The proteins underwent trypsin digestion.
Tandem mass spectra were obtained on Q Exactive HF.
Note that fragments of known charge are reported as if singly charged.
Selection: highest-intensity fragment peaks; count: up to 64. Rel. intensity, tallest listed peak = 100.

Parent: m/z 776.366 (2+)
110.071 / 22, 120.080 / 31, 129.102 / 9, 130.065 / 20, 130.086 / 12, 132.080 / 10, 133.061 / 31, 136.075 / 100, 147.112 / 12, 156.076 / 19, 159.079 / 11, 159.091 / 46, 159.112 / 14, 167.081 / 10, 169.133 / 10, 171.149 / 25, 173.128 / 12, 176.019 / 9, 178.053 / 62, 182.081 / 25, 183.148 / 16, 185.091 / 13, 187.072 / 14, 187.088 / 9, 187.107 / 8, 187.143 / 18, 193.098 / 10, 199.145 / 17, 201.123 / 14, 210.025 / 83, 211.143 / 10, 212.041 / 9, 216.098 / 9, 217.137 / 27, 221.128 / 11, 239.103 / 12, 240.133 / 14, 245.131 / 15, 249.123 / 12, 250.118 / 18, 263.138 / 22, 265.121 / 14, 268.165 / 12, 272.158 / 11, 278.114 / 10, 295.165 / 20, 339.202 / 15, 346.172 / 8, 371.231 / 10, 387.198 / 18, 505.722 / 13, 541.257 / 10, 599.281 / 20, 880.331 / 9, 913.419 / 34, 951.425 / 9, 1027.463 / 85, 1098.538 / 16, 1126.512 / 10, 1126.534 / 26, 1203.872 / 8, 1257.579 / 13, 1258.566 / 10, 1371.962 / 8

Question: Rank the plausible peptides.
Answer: TERPDWQNVMLY, probability 0.99

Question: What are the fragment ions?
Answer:
136.075 → immonium Y
159.091 → immonium W
182.081 → y1
295.165 → y2
387.198 → b3
505.722 → b8-NH3++
599.281 → b5
913.419 → b7
1027.463 → b8
1098.538 → a9
1126.534 → b9
1257.579 → b10

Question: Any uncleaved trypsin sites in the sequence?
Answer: Missed sites: 0.